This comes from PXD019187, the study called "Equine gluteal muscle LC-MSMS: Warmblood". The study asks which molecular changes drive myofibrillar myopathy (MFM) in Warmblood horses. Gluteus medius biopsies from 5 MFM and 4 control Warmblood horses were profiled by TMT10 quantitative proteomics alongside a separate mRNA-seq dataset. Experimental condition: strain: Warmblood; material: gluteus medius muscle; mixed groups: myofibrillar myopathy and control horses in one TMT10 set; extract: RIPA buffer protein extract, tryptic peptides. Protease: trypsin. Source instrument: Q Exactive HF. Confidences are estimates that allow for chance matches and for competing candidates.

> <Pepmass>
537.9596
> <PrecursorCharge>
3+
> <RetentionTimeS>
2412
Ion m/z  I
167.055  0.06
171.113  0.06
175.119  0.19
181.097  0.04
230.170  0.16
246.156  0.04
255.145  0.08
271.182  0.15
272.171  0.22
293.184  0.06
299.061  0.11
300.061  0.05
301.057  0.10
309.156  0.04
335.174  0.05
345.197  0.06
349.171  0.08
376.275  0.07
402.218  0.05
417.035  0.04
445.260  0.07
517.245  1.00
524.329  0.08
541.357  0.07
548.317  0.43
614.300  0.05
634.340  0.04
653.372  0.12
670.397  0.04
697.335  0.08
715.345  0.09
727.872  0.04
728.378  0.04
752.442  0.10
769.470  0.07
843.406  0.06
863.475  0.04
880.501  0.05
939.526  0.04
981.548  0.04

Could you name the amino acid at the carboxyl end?
Arginine, written R.

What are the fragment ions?
175.12 y(1), 230.17 tag ion, 255.15 y(2)-17, 271.18 y(4)(2+), 272.17 y(2), 345.20 b(1), 402.22 b(2), 517.25 b(3), 524.33 y(4)-17, 541.36 y(4), 548.32 y(9)(2+), 614.30 b(4), 634.34 y(11)(2+), 653.37 y(5)-17, 670.40 y(5), 697.34 b(5)-18, 715.35 b(5), 752.44 y(6)-17, 769.47 y(6), 843.41 b(6), 880.50 y(7)-17, 981.55 y(8)-17

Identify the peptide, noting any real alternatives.
1. (tmt)-DGDPTQVELRPR - 99%

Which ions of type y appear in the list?
y1, y2, y4, y5, y6, y9 and y11.

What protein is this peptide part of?
Voltage-dependent L-type calcium channel subunit alpha (CACNA1S, A0A9L0TDV1), residues 1018 to 1029.